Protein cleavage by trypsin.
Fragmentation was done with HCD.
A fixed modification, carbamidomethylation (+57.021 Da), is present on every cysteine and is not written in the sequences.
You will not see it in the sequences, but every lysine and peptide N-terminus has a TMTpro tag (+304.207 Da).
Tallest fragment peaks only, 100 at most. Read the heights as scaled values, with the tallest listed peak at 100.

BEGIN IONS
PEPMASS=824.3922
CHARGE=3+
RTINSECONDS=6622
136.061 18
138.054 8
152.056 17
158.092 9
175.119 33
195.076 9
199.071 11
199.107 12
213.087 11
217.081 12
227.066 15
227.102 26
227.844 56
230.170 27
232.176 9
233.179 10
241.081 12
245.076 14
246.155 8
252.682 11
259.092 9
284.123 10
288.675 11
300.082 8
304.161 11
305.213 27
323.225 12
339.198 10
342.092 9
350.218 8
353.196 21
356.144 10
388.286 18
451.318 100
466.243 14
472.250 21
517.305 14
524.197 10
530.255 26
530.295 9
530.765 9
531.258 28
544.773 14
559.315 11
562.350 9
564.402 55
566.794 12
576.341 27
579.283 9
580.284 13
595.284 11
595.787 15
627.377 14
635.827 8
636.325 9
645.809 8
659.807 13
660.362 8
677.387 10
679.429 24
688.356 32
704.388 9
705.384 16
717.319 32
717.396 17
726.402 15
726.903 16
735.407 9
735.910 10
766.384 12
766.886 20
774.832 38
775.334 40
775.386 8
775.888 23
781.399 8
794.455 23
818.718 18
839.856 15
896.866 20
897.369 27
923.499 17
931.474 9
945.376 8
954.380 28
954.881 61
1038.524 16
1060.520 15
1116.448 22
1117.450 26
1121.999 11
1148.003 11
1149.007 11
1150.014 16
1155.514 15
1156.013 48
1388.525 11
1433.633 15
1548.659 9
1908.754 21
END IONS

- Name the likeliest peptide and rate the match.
  RDEPEEEEDDEDDLK - 0.99

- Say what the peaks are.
  451.318 y1, 564.402 y2, 679.429 y3, 794.455 y4, 923.499 y5, 1038.524 y6, 576.341 b2, 288.675 b2^2, 705.384 b3, 353.196 b3^2, 931.474 b5, 466.243 b5^2, 1060.520 b6, 530.765 b6^2, 595.284 b7^2, 659.807 b8^2, 1433.633 b9, 717.319 b9^2, 1548.659 b10, 774.832 b10^2, 896.866 b12^2, 954.380 b13^2, 559.315 b2-NH3, 688.356 b3-NH3, 945.376 b13-H2O^2, 677.387 a3, 818.718 p-NH3^3, 356.144 internal-EPE, 305.213 tag ion, 595.787 b7^2 M+1, 775.334 b10^2 M+1, 897.369 b12^2 M+1, 954.881 b13^2 M+1